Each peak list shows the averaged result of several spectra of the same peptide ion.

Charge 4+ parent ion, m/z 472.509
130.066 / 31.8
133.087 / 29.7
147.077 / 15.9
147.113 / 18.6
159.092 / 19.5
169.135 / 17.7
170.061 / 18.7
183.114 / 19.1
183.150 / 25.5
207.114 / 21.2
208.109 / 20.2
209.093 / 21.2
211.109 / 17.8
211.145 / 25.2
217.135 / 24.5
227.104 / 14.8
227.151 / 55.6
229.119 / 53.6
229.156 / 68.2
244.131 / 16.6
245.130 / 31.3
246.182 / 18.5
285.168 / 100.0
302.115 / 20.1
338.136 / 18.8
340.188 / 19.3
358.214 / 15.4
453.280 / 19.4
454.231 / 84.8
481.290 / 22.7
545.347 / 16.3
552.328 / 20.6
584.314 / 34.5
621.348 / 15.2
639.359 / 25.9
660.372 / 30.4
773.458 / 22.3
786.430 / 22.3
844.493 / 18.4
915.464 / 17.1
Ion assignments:
y1 147.113
y2 246.182
y4 545.347
y5 660.372
y6 773.458
y7 844.493
b2 285.168
b4 481.290
b5 552.328
b6 639.359
b7 786.430
b8 915.464
y2-NH3 229.156
b6-H2O 621.348
W immonium 159.092
Putative peptide: RQPVASFEQALDWLVK
Posterior probability: 99%
Not ruled out: none in contention
Modified residues: none
Theoretical neutral mass: 1886.0050 Da
Matched intensity: 39%
Bonds covered: 12 of 15
Species: Escherichia coli
Stretches of unproven order: R1-Q2, P3-V4, W13-L14

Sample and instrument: The biological source of the sample is Escherichia coli. Fragmentation method: HCD.